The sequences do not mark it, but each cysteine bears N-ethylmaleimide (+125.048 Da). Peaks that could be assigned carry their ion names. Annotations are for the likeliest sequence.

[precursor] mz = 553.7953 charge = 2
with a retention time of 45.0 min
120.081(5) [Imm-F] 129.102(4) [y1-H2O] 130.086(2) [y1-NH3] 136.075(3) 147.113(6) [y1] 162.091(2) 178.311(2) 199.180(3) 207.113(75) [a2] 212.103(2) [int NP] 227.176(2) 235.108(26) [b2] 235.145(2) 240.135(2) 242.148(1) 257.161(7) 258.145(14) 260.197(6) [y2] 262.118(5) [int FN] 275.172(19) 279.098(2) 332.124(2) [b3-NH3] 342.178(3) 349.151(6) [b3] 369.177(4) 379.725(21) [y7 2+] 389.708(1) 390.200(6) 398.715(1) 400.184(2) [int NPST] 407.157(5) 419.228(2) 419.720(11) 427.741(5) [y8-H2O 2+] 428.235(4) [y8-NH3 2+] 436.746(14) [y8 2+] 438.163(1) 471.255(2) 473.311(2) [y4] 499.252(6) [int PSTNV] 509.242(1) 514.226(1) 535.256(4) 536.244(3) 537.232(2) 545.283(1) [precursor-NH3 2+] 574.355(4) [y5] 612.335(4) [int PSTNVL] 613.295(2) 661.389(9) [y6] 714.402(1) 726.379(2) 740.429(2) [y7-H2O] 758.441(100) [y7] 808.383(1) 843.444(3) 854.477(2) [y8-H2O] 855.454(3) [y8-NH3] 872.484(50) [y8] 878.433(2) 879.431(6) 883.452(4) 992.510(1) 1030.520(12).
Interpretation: SFNPSTNVLK (99%)
Share of listed intensity explained: 72%
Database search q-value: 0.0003
Measured neutral mass: 1105.576 Da

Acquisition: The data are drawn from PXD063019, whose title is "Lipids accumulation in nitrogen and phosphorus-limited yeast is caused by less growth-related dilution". Organisms in this study: Yarrowia lipolytica and Rhodotorula toruloides. Conditions of this sample: strain: IFO0880; material: cells; method: label-free data-dependent acquisition, Orbitrap Fusion Lumos. The proteins had been digested by trypsin. These are HCD spectra.